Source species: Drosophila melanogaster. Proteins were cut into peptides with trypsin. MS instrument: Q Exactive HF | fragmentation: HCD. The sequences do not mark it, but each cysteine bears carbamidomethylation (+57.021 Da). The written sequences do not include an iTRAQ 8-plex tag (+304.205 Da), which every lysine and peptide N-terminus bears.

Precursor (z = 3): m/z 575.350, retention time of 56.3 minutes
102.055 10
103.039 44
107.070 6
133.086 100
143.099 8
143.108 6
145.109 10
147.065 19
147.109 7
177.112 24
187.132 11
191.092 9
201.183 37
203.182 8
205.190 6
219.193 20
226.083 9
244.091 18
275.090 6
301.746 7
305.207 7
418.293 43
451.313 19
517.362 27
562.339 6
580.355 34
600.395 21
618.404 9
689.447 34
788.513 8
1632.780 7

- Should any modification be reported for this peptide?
  No, nothing to report.

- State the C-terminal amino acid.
  Lysine [K].

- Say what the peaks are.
  451.313 [y1]; 580.355 [y2]; 418.293 [b1]; 517.362 [b2]; 618.404 [b3]; 689.447 [b4]; 788.513 [b5]; 562.339 [y2-H2O]; 600.395 [b3-H2O]; 102.055 [Imm-E]; 305.207 [cleaved tag]

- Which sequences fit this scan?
  1. LVTAVNEIEK (almost certain, 99%)

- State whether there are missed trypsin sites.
  Missed cleavages: none.

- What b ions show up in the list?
  b1, b2, b3, b4 and b5.

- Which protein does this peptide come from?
  Arginine kinase 1 (Argk1, P48610), residues 246 to 255.